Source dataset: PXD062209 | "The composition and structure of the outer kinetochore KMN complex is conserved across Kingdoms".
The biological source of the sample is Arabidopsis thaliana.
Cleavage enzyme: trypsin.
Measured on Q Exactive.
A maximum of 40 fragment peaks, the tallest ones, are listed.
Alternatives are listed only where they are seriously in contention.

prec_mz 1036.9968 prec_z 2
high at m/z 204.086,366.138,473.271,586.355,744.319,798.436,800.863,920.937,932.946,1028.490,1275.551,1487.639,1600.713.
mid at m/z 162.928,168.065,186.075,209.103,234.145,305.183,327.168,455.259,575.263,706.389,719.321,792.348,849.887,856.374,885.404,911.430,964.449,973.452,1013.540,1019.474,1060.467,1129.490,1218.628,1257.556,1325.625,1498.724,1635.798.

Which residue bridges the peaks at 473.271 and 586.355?
With a residue mass of 113.084, leucine or isoleucine (L/I) matches the gap of 113.084.

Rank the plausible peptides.
1) AHTQHSGHGFSQPDLPAASK | 99%

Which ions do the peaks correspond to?
209.10 -> b2, 234.15 -> y2, 305.18 -> y3, 327.17 -> internal PAAS, 455.26 -> y5-H2O, 473.27 -> y5, 575.26 -> b5, 586.36 -> y6, 719.32 -> b7, 744.32 -> b14++, 792.35 -> b15-NH3++, 798.44 -> y8, 800.86 -> b15++, 856.37 -> b8, 911.43 -> b18-H2O++, 932.95 -> y18++, 1028.49 -> precursor-NH3++, 1060.47 -> b10, 1129.49 -> b11-H2O, 1257.56 -> b12-H2O, 1275.55 -> b12, 1487.64 -> b14, 1498.72 -> y15, 1600.71 -> b15, 1635.80 -> y16